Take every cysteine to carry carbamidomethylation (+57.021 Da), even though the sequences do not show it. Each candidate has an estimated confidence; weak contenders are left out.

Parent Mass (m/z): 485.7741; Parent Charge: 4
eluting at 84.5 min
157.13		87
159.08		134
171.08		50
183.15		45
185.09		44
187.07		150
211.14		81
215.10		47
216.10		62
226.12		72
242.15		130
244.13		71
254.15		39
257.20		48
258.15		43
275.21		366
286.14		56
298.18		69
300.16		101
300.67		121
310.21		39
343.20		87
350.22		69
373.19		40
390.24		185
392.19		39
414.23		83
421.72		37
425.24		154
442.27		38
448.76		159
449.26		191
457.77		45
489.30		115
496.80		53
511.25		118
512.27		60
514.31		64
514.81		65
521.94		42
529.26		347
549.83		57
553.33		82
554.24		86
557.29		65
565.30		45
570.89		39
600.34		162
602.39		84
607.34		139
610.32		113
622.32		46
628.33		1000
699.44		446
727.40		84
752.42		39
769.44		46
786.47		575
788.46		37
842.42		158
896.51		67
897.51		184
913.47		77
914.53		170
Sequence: DGLKDVVDALQSPLVDKK [near certain, 99%]
Modifications: none
Chemical formula: C85H146N22O29
Precursor error: +2.4 ppm
Share of listed intensity explained: 87%
Bond coverage: 14 of 17
Protein match: Acyl-coenzyme A thioesterase 1 (Acot1, O55137)
Measured neutral mass: 1939.067 Da
Assignments: DA-CO internal (159.08) | PL-CO internal (183.15) | SP internal (185.09) | DA internal (187.07) | PL internal (211.14) | DV internal (215.10) | QS internal (216.10) | LQ internal (242.15) | KD internal (244.13) | y2-H2O (257.20) | a3 (258.15) | y2 (275.21) | b3 (286.14) | SPL internal (298.18) | DAL internal (300.16) | PLV internal (310.21) | KDV internal (343.20) | y6 2+ (350.22) | y3 (390.24) | b4 (414.23) | b8 2+ (421.72) | PLVD internal (425.24) | KDVV internal (442.27) | y8-H2O 2+ (448.76) | y8-NH3 2+ (449.26) | y8 2+ (457.77) | y4 (489.30) | b5-H2O (511.25) | y9 2+ (514.31) | y9 2+ isotope (514.81) | b5 (529.26) | y10 2+ (549.83) | PLVDK internal (553.33) | a6 (600.34) | y5 (602.39) | y11 2+ (607.34) | b6-H2O (610.32) | b6 (628.33) | y6 (699.44) | b7 (727.40) | y7-NH3 (769.44) | y7 (786.47) | b8 (842.42) | y8-H2O (896.51) | y8-NH3 (897.51) | b9 (913.47) | y8 (914.53)

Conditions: Sample organism: Mus musculus. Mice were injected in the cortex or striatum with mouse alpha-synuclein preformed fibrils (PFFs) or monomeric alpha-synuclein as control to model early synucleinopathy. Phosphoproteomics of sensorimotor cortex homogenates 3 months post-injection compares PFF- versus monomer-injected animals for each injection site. The sample: strain: C57; material: sensorimotor cortex homogenate; treatment: alpha-synuclein preformed fibrils; time: 3 months post-injection; extract: phosphopeptide enrichment (PolyMAC). Enzyme: trypsin. The instrument was Orbitrap Fusion Lumos, and the fragmentation method was HCD.